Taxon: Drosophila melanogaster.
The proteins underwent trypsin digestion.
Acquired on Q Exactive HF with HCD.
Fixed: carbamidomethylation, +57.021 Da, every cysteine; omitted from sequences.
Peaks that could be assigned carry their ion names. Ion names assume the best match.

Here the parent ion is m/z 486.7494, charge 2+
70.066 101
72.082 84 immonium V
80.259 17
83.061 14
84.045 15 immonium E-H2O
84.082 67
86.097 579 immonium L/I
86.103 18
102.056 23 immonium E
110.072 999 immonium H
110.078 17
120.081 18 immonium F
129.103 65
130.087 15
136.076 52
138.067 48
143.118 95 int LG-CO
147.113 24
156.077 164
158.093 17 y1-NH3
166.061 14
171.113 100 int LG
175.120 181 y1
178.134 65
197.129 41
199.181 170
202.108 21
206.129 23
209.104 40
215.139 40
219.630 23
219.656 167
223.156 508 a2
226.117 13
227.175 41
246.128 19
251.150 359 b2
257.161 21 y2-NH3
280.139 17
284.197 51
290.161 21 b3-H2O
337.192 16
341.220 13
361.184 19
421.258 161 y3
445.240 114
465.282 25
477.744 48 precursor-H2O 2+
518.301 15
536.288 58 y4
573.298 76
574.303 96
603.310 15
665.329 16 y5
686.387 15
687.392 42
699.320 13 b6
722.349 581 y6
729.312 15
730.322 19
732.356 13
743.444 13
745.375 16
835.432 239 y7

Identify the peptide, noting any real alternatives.
HLGEDFVR (99%)

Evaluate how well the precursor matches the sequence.
The computed m/z is 486.7485; the error is therefore +1.8 ppm.

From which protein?
FI04487p (Kyat, Q8SXC2), residues 422 to 429.

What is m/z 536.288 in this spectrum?
The ion observed at m/z 536.288 is y4. It represents the last 4 residues (DFVR), charge 1+.